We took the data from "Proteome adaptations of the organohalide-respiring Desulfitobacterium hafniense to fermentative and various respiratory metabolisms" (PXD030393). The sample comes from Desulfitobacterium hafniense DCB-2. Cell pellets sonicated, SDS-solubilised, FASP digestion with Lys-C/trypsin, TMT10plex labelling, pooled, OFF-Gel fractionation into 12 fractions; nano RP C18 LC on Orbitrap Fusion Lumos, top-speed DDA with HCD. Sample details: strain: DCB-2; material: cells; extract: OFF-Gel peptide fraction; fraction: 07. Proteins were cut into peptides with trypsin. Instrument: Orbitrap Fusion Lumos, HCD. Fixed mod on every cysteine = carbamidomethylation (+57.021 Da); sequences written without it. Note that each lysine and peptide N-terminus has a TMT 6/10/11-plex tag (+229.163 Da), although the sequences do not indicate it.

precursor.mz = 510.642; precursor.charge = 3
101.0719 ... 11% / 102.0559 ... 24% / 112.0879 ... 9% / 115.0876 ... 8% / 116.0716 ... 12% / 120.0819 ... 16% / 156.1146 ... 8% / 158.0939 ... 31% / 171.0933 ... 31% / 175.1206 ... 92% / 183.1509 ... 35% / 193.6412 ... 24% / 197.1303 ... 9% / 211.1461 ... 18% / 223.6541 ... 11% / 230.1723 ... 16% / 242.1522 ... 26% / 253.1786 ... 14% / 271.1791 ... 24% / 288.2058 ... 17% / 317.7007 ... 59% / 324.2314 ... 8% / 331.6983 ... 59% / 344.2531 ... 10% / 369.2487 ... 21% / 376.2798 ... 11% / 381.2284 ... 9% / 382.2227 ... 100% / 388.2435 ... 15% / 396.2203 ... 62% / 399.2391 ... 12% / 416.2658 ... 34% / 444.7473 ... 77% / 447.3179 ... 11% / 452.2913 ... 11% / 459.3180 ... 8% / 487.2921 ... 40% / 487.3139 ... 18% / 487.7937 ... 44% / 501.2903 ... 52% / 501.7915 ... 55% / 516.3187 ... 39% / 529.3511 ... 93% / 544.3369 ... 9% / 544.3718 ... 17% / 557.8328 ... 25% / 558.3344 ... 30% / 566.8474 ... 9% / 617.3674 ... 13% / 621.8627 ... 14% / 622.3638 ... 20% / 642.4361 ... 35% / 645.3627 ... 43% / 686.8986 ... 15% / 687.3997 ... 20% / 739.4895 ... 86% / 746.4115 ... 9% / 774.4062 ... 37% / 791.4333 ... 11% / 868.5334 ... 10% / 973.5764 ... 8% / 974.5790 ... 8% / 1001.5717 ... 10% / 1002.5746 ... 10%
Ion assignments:
m/z 101.0719: Q immonium
m/z 102.0559: E immonium
m/z 112.0879: R-NH3 immonium
m/z 120.0819: F immonium
m/z 158.0939: y1-NH3
m/z 175.1206: y1
m/z 183.1509: int(PI-CO)
m/z 193.6412: b1(2+)
m/z 211.1461: int(PI)
m/z 230.1723: intact tag
m/z 242.1522: int(LQ)
m/z 271.1791: y2-NH3
m/z 288.2058: y2
m/z 324.2314: int(PIL)
m/z 331.6983: b3(2+)
m/z 382.2227: y9(3+)
m/z 396.2203: b4(2+)
m/z 399.2391: y3-NH3
m/z 416.2658: y3
m/z 444.7473: b5(2+)
m/z 452.2913: int(PILQ)
m/z 501.2903: b6(2+)
m/z 501.7915: b6(2+) iso1
m/z 516.3187: b2-NH3
m/z 529.3511: y4
m/z 557.8328: b7(2+)
m/z 558.3344: b7(2+) iso1
m/z 621.8627: b8(2+)
m/z 622.3638: b8(2+) iso1
m/z 642.4361: y5
m/z 645.3627: b3-NH3
m/z 739.4895: y6
m/z 774.4062: b4-NH3
m/z 791.4333: b4
m/z 868.5334: y7
m/z 973.5764: a6
m/z 974.5790: a6 iso1
m/z 1001.5717: b6
m/z 1002.5746: b6 iso1
Match: RFEEPILQIR
Estimated confidence: confident, 99%
Close rivals: n/a
Modifications: only the fixed ones | Bond coverage: 8 of 9 | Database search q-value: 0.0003 | From protein: Molybdopterin molybdenumtransferase (Dhaf_2761, B8FWH4) | Taxon: Desulfitobacterium hafniense | Residues the ladder does not order: F2-E3